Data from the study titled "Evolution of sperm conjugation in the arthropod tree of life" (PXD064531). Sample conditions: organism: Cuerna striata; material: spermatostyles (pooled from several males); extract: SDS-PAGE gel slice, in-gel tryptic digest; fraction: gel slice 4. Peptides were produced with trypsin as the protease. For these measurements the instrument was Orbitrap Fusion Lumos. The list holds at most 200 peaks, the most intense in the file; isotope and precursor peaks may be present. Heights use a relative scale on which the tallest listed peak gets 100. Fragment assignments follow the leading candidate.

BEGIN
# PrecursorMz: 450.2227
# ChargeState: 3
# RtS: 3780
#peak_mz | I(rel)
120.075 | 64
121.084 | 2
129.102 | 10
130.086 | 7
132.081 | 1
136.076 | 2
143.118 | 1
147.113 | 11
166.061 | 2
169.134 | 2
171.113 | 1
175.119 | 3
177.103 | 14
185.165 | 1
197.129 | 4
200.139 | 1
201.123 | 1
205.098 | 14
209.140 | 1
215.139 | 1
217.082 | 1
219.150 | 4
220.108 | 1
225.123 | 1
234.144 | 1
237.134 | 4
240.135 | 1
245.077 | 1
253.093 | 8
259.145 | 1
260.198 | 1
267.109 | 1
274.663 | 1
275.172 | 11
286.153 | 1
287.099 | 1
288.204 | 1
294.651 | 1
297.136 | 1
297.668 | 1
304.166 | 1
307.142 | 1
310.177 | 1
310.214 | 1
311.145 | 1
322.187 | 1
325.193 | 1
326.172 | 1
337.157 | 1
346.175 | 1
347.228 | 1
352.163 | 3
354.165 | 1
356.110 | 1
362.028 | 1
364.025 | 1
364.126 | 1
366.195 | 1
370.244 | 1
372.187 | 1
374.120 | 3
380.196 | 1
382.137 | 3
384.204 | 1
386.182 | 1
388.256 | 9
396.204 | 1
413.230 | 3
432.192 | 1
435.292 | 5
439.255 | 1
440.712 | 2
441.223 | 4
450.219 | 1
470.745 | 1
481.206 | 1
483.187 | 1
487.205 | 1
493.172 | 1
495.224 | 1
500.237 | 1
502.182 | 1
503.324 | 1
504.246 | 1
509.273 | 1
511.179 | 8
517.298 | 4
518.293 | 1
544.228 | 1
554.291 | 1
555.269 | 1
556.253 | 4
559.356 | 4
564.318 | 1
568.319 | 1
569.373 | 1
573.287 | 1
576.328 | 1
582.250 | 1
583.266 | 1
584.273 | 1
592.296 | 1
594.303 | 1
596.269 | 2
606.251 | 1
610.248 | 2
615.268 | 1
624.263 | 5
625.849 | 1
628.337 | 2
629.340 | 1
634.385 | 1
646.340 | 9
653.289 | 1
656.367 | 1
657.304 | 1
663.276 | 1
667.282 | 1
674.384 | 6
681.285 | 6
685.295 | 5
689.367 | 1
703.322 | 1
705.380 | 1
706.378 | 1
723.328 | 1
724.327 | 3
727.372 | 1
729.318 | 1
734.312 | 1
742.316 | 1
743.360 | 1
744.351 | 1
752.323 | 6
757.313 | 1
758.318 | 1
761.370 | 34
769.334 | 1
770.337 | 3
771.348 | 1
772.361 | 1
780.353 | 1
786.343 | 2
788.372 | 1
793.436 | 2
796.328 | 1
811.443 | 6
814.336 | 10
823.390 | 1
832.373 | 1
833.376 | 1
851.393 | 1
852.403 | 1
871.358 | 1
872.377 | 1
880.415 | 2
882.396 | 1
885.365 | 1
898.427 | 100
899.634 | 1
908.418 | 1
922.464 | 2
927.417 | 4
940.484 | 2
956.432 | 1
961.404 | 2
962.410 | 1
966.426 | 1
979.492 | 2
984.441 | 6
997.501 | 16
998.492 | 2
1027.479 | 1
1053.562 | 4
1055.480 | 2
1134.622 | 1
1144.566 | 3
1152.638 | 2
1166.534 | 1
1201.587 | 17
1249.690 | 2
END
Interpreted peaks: 147.11 = y1 | 275.17 = y3 | 388.26 = y4 | 517.30 = y5 | 646.34 = y6 | 761.37 = y7 | 898.43 = y8 | 997.50 = y9 | 1144.57 = y10 | 1201.59 = y11 | 205.10 = b2 | 352.16 = b3 | 294.65 = b5++ | 703.32 = b6 | 961.40 = b8 | 481.21 = b8++ | 129.10 = y1-H2O | 130.09 = y1-NH3 | 200.14 = y2-H2O | 201.12 = y2-NH3 | 370.24 = y4-H2O | 628.34 = y6-H2O | 743.36 = y7-H2O | 372.19 = y7-H2O++ | 880.42 = y8-H2O | 440.71 = y8-H2O++ | 979.49 = y9-H2O | 592.30 = y11-H2O++ | 177.10 = a2 | 143.12 = int LG-CO | 171.11 = int LG | 209.14 = int VH-CO | 217.08 = int DE-CO | 237.13 = int VH | 245.08 = int DE | 253.09 = int HD | 304.17 = int GFV | 356.11 = int DEE-H2O | 364.13 = int HDE-H2O | 374.12 = int DEE | 382.14 = int HDE | 384.20 = int FVH | 441.22 = int GFVH | 487.21 = int DEEL | 511.18 = int HDEE | 629.34 = y6-H2O M+1 | 962.41 = b8 M+1
Possible peptides:
1. FGFVHDEELGAK	very high, 99%
Molecular formula: C62H89N15O19 | Explained intensity: 57% | Bond coverage: 10 of 11 | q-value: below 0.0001 | Precursor neutral mass: 1347.646 Da